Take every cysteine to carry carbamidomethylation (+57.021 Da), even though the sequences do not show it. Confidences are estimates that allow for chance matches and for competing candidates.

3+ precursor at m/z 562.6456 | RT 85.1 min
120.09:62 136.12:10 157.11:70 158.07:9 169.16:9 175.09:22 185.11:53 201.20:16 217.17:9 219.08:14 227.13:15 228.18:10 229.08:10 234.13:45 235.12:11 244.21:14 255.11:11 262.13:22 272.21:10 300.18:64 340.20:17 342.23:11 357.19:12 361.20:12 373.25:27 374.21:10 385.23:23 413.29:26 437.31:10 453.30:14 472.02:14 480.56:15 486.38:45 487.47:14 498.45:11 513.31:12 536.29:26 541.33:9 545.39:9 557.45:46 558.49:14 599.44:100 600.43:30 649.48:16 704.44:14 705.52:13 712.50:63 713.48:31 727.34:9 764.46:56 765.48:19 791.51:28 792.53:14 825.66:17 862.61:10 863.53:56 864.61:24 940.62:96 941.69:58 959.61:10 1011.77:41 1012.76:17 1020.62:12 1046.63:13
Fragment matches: {"y1-H2O or a2": 157.11, "imm F": 120.09, "b2": 185.11, "y5": 557.45, "y4": 486.38, "y7": 791.51, "y3": 373.25, "y1": 175.09, "y9^2": 480.56, "y6": 704.44, "y4 isotope": 487.47, "y5 isotope": 558.49, "y7 isotope": 792.53, "y10": 1046.63, "a5": 513.31, "y8": 862.61, "y2": 272.21, "y9": 959.61, "y3 isotope": 374.21, "b5": 541.33}
Sequence: ALENLVSPASFALTPR 99%
Mods: none
Intensity explained: 31%
Cleavages seen: 12 of 15
From protein: Uncharacterized protein (TGME49_247050, S8EV82)
Protein positions: 1846-1861
Species: Toxoplasma gondii
Observed mass: 1684.915 Da

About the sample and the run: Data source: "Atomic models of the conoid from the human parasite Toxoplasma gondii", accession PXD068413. The sample was prepared from Toxoplasma gondii. Cryo-EM structures of the Toxoplasma gondii conoid complexes were determined and conoid proteins identified. Proteomics of isolated conoid preparations (gel-separated, pooled sections) supported protein identification; a single run is deposited. The proteins underwent trypsin digestion. These spectra were measured on Orbitrap Eclipse. Fragment m/z values are accurate only to about 0.5.